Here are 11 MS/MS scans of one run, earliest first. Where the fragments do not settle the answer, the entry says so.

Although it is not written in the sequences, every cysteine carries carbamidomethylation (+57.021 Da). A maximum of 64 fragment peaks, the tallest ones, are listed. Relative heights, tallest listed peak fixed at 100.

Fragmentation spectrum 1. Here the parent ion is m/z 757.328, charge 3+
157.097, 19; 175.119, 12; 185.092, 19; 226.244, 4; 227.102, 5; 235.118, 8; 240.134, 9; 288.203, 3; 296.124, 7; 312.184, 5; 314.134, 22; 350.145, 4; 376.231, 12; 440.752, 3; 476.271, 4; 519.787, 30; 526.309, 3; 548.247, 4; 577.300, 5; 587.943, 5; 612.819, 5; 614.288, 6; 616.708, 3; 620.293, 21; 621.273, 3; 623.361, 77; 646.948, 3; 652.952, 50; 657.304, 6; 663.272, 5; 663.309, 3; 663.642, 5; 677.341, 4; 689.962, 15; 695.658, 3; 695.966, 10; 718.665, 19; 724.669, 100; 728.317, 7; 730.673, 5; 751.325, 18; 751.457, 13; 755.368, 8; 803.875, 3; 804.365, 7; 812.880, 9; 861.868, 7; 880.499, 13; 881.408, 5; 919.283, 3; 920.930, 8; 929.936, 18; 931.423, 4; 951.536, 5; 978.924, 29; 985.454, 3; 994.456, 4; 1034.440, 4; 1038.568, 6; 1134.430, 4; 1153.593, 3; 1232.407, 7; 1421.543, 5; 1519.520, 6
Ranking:
* SPEPHDS(+79.97)SEADSAEKPTHIR - weak, 50%
* SPEPHDSS(+79.97)EADSAEKPTHIR - weak, 45%
The peaks do not settle the modification site.
Assignments (best match):
724.669,precursor-98^3
623.361,y5
652.952,y17^3
519.787,y9^2
978.924,y17^2
314.134,b3
185.092,b2
157.097,a2
929.936,y17-98^2
751.325,precursor-18^3
751.457,y6
880.499,y7
175.119,y1
376.231,y6^2
695.966,y18^3
812.880,y15-98^2
235.118,PH internal
755.368,y14-98^2
1232.407,b11
296.124,b3-18
861.868,y15^2
728.317,y19^3
1519.520,b14
1038.568,y9
227.102,PE internal
612.819,y11^2
881.408,y16-98^2
312.184,y5^2
663.272,b6
577.300,y10^2
1421.543,b14-98
951.536,y8
677.341,y12^2
548.247,b5
350.145,PHD internal
1034.440,y18-18^2
476.271,y8^2
1134.430,b11-98
994.456,y18-98^2
440.752,y7^2
526.309,y4
616.708,b11^2
288.203,y2
1153.593,y10

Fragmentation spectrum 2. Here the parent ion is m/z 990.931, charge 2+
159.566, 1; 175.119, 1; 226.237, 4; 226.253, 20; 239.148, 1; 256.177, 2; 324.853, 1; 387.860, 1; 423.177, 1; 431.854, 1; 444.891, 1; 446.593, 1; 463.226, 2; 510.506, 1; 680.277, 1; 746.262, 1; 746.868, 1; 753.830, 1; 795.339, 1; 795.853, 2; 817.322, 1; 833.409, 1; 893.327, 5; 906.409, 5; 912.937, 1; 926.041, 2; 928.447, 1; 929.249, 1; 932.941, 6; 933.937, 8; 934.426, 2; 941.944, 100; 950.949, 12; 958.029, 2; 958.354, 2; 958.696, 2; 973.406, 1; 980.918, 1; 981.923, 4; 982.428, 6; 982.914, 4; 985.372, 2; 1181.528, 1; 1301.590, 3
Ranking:
* VRS(+79.97)QEHMEAIQEGGSSR - strong, 90%
Bonds covered: 6 of 16
Assignments:
941.944,precursor-98^2
982.428,precursor-17^2
981.923,precursor-18^2
1301.590,y12
463.226,y5
256.177,b2
175.119,y1
680.277,b5
833.409,y8
239.148,b2-17
423.177,b3

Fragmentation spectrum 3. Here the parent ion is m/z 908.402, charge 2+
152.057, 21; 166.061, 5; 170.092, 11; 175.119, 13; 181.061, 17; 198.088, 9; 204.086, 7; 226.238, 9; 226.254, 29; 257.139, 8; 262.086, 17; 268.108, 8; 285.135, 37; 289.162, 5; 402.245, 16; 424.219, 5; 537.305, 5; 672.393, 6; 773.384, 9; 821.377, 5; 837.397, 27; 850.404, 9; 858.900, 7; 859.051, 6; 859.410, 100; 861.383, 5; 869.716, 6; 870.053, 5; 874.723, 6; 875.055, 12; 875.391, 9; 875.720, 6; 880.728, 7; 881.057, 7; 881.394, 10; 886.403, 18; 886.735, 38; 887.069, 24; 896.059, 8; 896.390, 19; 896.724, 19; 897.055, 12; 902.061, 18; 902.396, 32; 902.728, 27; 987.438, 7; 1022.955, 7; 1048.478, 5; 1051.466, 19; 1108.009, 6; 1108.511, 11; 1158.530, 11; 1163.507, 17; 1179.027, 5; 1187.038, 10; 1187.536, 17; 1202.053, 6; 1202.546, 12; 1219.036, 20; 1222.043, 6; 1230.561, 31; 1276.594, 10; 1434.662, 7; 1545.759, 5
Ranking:
* T(+79.97)SLSAIDEQEEEEKK - moderate, 75%
* TS(+79.97)LSAIDEQEEEEKK - very weak, 15%
The peaks do not settle the modification site.
Assignments (best match):
859.410,precursor-98^2
902.396,y7-17
1163.507,y9
1276.594,y10
1434.662,y12
1048.478,y8

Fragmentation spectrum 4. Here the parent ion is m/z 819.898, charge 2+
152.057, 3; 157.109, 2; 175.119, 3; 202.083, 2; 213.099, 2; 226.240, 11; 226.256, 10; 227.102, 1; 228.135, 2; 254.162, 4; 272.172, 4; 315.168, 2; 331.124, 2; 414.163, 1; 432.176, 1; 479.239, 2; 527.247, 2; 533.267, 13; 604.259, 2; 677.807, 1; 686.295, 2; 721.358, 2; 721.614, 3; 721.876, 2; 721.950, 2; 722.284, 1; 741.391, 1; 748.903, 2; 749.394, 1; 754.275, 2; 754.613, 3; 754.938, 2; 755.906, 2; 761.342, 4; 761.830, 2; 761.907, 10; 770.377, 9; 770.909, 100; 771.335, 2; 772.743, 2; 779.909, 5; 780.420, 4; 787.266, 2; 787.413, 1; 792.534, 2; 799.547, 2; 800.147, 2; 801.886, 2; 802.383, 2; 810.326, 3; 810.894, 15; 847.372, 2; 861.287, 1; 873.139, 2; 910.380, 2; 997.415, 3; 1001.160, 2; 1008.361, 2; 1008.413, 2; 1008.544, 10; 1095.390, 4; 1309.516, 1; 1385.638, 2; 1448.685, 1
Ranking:
* RPTPSLSSLS(+79.97)PSSSR - very weak, 35%
* RPTPSLS(+79.97)SLSPSSSR - very weak, 10%
* RPTPSLSS(+79.97)LSPSSSR - very weak, 5%
* RPTPS(+79.97)LSSLSPSSSR - very weak, 5%
The peaks do not settle the modification site.
Assignments (best match):
770.909,precursor-98^2
810.894,precursor-18^2
533.267,y5
1008.544,b10-98
254.162,b2
175.119,y1
157.109,y1-18
1385.638,y13

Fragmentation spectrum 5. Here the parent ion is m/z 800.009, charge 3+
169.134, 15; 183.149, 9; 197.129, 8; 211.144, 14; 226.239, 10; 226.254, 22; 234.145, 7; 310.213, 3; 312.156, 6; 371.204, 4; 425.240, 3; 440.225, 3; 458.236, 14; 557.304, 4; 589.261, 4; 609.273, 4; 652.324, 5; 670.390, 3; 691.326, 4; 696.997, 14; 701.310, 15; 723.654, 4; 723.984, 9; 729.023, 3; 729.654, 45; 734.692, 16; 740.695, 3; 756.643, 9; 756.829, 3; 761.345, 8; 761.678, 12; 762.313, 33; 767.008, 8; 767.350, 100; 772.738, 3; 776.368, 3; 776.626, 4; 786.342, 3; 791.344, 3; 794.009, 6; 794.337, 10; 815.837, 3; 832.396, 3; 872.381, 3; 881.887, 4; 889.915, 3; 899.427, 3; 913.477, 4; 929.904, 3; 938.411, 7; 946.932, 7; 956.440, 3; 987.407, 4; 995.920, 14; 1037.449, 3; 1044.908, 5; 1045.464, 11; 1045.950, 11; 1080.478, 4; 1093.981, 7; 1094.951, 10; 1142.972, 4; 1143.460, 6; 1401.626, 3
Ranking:
* IPVDNYS(+79.97)QPSHS(+79.97)NELVSHSK - strong, 90%
Bonds covered: 13 of 19
Assignments:
767.350,precursor-98^3
762.313,y19^3
169.134,PV-28 internal
701.310,y12^2
458.236,y4
211.144,b2
995.920,y17-98^2
1045.464,y18-98^2
794.337,precursor-17^3
183.149,a2
197.129,PV internal
234.145,y2
938.411,y16-98^2
1093.981,y19-98^2
312.156,PVD internal
794.009,precursor-18^3
1044.908,y17^2
652.324,y12-98^2
589.261,PVDNY internal
557.304,y5
609.273,y10^2
1080.478,y9
371.204,y3
913.477,y8
1142.972,y19^2
872.381,b15-98^2
440.225,y4-18
425.240,b4
1401.626,y12
310.213,b3
815.837,b14-98^2
899.427,b8-98
670.390,y6
756.829,y13-17^2

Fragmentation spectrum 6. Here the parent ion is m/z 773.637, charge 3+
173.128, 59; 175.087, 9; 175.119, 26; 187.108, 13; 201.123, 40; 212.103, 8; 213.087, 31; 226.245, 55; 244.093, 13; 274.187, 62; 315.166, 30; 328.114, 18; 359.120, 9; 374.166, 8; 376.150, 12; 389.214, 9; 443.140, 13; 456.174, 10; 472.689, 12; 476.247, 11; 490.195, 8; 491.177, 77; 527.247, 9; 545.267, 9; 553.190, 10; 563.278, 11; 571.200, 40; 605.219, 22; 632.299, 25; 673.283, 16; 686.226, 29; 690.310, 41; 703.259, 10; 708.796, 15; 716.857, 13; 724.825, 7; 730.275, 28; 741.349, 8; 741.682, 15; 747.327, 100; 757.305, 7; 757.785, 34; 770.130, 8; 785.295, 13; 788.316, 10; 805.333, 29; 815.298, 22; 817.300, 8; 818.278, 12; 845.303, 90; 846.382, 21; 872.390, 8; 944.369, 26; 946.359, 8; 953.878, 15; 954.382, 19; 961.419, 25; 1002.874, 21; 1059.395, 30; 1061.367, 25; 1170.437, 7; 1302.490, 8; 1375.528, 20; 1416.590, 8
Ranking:
* SLNPDYDPDDQDVDS(+79.97)SSDVR - moderate, 80%
* SLNPDYDPDDQDVDSS(+79.97)SDVR - very weak, 15%
The peaks do not settle the modification site.
Assignments (best match):
747.327,y7-98
845.303,y7
491.177,PDYD internal
274.187,y2
173.128,a2
690.310,b6
571.200,PDDQD internal
201.123,b2
757.785,y13^2
213.087,PD internal
315.166,b3
1059.395,y9
805.333,b7
730.275,y6
944.369,y8
175.119,y1
961.419,y9-98
632.299,y6-98
815.298,y14^2
1002.874,y17^2
1375.528,b12
954.382,y17-98^2 iso1
328.114,DPD internal
673.283,b6-17
708.796,y13-98^2
953.878,y17-98^2
443.140,DPDD internal
244.093,DQ internal
376.150,PDY internal
472.689,y8^2
476.247,y4
563.278,y5
703.259,PDYDPD internal
788.316,b7-17
456.174,PDDQ internal
359.120,DDQ internal
545.267,y5-18
527.247,b5
389.214,y3
490.195,NPDY internal
212.103,NP internal
1416.590,y13-98
1302.490,y11
374.166,y7-98^2
1170.437,y10-17

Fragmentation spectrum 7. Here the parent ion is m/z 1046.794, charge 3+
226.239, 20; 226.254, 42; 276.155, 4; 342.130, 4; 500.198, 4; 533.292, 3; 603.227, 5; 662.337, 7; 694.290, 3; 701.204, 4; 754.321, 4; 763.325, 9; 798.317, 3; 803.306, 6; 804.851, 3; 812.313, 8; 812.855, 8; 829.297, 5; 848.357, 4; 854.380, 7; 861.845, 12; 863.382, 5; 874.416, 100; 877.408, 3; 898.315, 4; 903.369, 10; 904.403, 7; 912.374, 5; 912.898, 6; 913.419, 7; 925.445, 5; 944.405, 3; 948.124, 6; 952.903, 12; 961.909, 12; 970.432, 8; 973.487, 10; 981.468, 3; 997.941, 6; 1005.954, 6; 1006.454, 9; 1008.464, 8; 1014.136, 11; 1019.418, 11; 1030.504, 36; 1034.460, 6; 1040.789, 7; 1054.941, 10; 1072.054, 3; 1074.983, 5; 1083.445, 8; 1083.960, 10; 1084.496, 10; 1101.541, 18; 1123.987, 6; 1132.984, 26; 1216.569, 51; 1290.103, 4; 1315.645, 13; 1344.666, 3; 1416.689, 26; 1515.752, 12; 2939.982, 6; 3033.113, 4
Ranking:
* STDS(+79.97)TEKS(+79.97)PSKESVVTVDAGVPDESAVEK - very weak, 30%
* S(+79.97)TDSTEKS(+79.97)PSKESVVTVDAGVPDESAVEK - very weak, 30%
* ST(+79.97)DSTEKS(+79.97)PSKESVVTVDAGVPDESAVEK - very weak, 25%
* STDST(+79.97)EKS(+79.97)PSKESVVTVDAGVPDESAVEK - very weak, 5%
The peaks do not settle the modification site.
Assignments (best match):
874.416,y8
1216.569,y12
1030.504,y10
1132.984,b21^2
1416.689,y14
1101.541,y11
1315.645,y13
861.845,b15^2
961.909,b17^2
952.903,b17-18^2
1515.752,y15
1014.136,precursor-98^3
1019.418,b18^2
973.487,y9
903.369,b16-18^2
1054.941,b19^2
1006.454,b19-98^2 iso1
763.325,b14-98^2
812.855,b15-98^2
1083.445,b20^2
970.432,b18-98^2
812.313,b14^2
1040.789,precursor-18^3
662.337,y6
1123.987,b21-18^2
1034.460,b20-98^2
1005.954,b19-98^2
803.306,b14-18^2
863.382,b16-98^2
829.297,b7
603.227,b6-98
912.374,b16^2
701.204,b6
500.198,PDESA internal
898.315,b8-98
276.155,y2
342.130,PDE internal
533.292,y5
1072.054,y21^2

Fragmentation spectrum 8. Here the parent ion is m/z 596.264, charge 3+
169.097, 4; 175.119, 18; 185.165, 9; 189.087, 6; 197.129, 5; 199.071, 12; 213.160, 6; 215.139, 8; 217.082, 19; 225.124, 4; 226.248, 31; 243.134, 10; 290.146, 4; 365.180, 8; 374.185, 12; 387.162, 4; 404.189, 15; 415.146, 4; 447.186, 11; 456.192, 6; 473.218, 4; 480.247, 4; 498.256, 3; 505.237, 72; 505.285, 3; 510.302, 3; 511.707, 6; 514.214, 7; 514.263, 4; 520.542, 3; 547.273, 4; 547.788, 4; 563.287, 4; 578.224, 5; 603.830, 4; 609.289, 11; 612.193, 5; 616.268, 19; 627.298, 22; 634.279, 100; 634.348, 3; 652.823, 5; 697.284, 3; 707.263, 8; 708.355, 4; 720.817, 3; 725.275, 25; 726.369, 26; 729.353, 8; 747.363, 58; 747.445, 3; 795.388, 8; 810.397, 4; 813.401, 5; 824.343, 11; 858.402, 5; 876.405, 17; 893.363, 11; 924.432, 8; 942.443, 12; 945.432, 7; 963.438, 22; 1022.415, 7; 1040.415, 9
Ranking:
* LVS(+79.97)DTEVSELETNDR - strong, 90%
* LVSDT(+79.97)EVSELETNDR - very weak, 10%
The peaks do not settle the modification site.
Bonds covered: 10 of 14
Assignments (best match):
634.279,y5
505.237,y4
747.363,y6
726.369,b7-98
725.275,b6
627.298,b6-98
963.438,y8
616.268,y5-18
217.082,DT internal
175.119,y1
876.405,y7
404.189,y3
942.443,b9-98
374.185,y6^2
199.071,DT-18 internal
824.343,b7
893.363,b8-18
243.134,EL internal
185.165,a2
1040.415,b9
707.263,b6-18
729.353,y6-18
215.139,EL-28 internal
365.180,y6-18^2
945.432,y8-18
1022.415,b9-18
213.160,b2
189.087,DT-28 internal
858.402,y7-18
813.401,b8-98
578.224,b5-18
290.146,y2
225.124,EL-18 internal
473.218,y8-18^2
387.162,y3-17
498.256,b5-98
697.284,a6

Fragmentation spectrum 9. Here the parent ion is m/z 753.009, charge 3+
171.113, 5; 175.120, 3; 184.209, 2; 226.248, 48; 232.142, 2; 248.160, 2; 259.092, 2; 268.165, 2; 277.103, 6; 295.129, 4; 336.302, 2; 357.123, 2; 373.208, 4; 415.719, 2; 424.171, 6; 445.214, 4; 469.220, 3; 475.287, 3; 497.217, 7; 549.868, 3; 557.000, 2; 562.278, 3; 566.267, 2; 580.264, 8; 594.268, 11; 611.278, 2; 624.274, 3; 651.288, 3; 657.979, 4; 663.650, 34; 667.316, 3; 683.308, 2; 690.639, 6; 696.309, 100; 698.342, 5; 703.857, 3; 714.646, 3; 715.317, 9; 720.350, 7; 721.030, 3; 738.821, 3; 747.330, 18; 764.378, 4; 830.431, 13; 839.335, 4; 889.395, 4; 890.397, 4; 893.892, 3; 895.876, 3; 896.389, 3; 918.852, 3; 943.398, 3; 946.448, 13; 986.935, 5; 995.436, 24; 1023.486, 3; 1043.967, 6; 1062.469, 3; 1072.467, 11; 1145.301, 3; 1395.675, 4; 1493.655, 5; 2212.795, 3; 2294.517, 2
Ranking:
* LGPPDFHPPTSNS(+79.97)PEENLTK - moderate, 75%
* LGPPDFHPPTS(+79.97)NSPEENLTK - very weak, 10%
The peaks do not settle the modification site.
Assignments (best match):
696.309,y18^3
995.436,y17^2
747.330,y13^2
946.448,y17-98^2
830.431,y7
1072.467,y19^2
594.268,PPDFH internal
715.317,y19^3
497.217,PDFH internal
720.350,precursor-98^3
1043.967,y18^2
1493.655,y13
698.342,y13-98^2
171.113,b2
986.935,y17-17^2
889.395,y15^2
1395.675,y13-98
764.378,b7
1023.486,y19-98^2
475.287,y4
738.821,y13-17^2
415.719,y7^2
248.160,y2
268.165,b3

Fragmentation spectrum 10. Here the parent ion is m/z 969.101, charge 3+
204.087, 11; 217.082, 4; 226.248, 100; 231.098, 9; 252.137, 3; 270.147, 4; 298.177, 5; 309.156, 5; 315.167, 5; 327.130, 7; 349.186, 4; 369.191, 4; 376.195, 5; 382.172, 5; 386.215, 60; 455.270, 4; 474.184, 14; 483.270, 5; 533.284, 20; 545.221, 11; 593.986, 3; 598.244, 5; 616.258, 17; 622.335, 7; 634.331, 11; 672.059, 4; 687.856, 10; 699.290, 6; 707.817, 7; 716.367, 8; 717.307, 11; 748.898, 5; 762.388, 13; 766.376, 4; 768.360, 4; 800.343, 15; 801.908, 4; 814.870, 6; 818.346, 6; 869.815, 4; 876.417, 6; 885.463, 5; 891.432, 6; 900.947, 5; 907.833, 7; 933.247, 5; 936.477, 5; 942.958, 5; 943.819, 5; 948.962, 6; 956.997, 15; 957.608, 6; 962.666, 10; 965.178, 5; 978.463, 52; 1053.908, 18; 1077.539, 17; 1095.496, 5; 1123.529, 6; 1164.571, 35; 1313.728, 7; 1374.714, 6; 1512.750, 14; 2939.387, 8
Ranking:
* DTQEAATTSGDSISS(+79.97)PISVSEQTFPNR - moderate, 75%
* DTQEAATTSGDSIS(+79.97)SPISVSEQTFPNR - very weak, 15%
The peaks do not settle the modification site.
Assignments (best match):
386.215,y3
978.463,y8
1164.571,y10
533.284,y4
1077.539,y9
616.258,b6
800.343,b8-18
474.184,b4
762.388,y6
634.331,y5
545.221,b5
717.307,b7
687.856,y12^2
327.130,b3-18
1374.714,y12
818.346,b8
699.290,b7-18
891.432,y7
814.870,y14^2
298.177,PIS internal
598.244,b6-18
309.156,y5-17^2
369.191,y3-17
217.082,b2

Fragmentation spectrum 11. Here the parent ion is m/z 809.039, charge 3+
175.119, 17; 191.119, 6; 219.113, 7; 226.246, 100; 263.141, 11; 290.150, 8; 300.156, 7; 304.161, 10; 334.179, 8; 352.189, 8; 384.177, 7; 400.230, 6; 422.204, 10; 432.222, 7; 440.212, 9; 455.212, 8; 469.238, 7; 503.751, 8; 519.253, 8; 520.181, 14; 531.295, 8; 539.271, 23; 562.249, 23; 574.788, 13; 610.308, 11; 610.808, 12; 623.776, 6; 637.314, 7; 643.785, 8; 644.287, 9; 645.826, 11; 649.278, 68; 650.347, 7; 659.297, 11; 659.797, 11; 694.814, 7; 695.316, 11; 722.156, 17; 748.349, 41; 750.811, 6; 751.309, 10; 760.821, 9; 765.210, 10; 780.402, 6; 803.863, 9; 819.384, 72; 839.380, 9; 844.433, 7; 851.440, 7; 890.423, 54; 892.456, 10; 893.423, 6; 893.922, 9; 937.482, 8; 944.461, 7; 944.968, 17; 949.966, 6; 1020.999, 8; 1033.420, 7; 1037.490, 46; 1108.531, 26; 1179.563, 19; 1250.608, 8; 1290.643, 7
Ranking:
* S(+79.97)APTTPINQNAAAAFAAVSEEER - weak, 55%
* SAPTT(+79.97)PINQNAAAAFAAVSEEER - very weak, 30%
* SAPT(+79.97)TPINQNAAAAFAAVSEEER - very weak, 10%
The peaks do not settle the modification site.
Assignments (best match):
819.384,y7
649.278,y5
890.423,y8
1037.490,y9
748.349,y6
1108.531,y10
562.249,y4
1179.563,y11
175.119,y1
520.181,b5-18
892.456,b9-98
304.161,y2
440.212,b5-98
290.150,AAF internal
1250.608,y12
519.253,y9^2
944.461,y18^2
650.347,b7-98
1290.643,b14-98
219.113,AF internal
300.156,PTT internal
191.119,AF-28 internal

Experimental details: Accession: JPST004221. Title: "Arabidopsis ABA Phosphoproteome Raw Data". Sample organism: Arabidopsis thaliana. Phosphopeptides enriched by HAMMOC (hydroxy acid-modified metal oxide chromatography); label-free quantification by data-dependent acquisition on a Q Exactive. Cleavage enzyme: trypsin. Spectra from Q Exactive, fragmentation method HCD.